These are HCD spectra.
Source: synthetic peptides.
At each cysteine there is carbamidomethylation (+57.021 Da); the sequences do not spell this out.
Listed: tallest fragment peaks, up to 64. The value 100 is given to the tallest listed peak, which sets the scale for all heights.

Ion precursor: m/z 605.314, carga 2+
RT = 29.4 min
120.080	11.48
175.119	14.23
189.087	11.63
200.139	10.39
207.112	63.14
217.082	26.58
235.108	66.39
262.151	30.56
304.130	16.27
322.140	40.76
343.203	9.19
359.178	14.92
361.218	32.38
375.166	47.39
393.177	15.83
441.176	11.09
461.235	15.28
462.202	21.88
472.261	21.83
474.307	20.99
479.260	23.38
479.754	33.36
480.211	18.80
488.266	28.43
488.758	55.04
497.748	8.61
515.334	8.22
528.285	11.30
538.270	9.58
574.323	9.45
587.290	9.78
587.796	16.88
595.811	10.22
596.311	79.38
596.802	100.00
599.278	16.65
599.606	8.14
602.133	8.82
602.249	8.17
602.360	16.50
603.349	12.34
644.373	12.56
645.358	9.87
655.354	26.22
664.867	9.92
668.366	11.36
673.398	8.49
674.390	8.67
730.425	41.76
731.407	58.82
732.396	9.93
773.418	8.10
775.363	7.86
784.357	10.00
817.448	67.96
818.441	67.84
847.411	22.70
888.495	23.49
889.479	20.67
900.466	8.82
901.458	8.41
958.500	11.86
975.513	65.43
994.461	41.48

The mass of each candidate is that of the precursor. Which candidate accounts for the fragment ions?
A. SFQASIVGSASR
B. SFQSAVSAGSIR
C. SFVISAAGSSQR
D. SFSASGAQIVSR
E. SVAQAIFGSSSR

D = SFSASGAQIVSR. The b and y ion matches total 5 for A, 4 for B, 4 for C, 15 for D and 2 for E.

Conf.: high
Peak assignments: immonium F at 120.080; y1 at 175.119; a2 at 207.112; b2 at 235.108; y2 at 262.151; b3-H2O at 304.130; b3 at 322.140; y3-H2O at 343.203; y3 at 361.218; b4-H2O at 375.166; b4 at 393.177; b5-H2O at 462.202; y4 at 474.307; y10-H2O 2+ at 479.260; y10-NH3 2+ at 479.754; b5 at 480.211; y10 2+ at 488.266; prec-H2O 2+ at 596.311; prec-NH3 2+ at 596.802; y5 at 602.360; y6 at 673.398; y7 at 730.425; y8 at 817.448; y9 at 888.495; y10-NH3 at 958.500; y10 at 975.513